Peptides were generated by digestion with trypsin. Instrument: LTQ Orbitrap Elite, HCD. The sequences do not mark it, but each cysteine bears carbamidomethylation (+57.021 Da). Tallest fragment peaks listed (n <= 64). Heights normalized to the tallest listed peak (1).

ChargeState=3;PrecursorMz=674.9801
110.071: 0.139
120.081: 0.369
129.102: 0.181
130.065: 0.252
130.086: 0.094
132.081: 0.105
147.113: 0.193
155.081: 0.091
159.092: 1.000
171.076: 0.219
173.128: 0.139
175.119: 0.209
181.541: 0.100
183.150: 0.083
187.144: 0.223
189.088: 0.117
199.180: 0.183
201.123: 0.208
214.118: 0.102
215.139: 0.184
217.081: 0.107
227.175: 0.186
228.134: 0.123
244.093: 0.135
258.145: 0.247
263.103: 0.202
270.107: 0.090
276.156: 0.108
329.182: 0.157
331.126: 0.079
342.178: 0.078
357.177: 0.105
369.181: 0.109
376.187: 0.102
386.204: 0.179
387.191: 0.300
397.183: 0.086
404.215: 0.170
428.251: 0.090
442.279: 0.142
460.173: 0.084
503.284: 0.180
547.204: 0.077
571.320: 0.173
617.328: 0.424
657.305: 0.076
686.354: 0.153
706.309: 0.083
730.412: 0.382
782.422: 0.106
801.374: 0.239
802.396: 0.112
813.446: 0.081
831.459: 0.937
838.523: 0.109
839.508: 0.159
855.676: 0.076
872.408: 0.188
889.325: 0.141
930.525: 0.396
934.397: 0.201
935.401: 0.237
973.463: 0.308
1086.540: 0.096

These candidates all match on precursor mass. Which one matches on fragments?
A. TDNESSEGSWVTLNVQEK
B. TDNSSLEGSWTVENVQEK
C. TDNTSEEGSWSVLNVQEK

It's A: TDNESSEGSWVTLNVQEK. The b and y ions that match come to 12 for A, 7 for B and 8 for C.

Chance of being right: 0.99
Assignments:
ion	m/z
y1-H2O+	129.102
y1-NH3+	130.086
y1+	147.113
imm(W)	159.092
internal VT-CO	173.128
internal TL-CO	187.144
a2+	189.088
internal VT	201.123
internal NV	214.118
internal TL	215.139
b2+	217.081
internal LN	228.134
internal NE	244.093
y2-H2O+	258.145
y2+	276.156
internal TLN	329.182
b3+	331.126
internal NVQ	342.178
internal VQE	357.177
y3-H2O+	386.204
y3-NH3+	387.191
y3+	404.215
internal VTLN	428.251
b4+	460.173
y4+	503.284
b5+	547.204
y5+	617.328
y12-H2O++	686.354
y6+	730.412
y7-H2O+	813.446
y7+	831.459
b9-H2O+	889.325
y8+	930.525